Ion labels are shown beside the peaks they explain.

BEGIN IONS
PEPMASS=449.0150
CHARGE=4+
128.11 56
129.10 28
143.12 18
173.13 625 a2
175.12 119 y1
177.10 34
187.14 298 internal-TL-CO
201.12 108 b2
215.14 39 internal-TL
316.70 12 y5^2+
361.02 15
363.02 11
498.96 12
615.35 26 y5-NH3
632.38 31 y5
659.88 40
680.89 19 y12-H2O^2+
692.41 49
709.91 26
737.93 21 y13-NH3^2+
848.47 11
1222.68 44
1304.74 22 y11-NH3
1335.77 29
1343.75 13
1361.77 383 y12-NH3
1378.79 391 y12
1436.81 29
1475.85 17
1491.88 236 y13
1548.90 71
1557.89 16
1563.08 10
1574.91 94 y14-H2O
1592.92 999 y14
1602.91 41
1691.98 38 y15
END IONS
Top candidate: TVTLGGLRSYISTIRR
Posterior probability: 0.90
Elemental formula: C78H137N25O23
Calculated mass: 1792.0319 Da
Error: -0.6 ppm
Explained intensity: 86%
Measured neutral mass: 1792.031 Da
Order not shown by the fragments: G5-I11, S12-R15

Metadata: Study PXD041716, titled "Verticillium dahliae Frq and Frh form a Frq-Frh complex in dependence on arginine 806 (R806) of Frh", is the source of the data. Material from Verticillium dahliae JR2 was analysed. Sample details: strain: JR2; material: mycelium; medium: simulated xylem medium; time: 2 days; extract: GFP pull-down eluate. Protein digestion was performed with trypsin. The peptides were measured on Q Exactive HF. Fragment peaks have been charge-reduced to 1+ wherever their charge could be determined.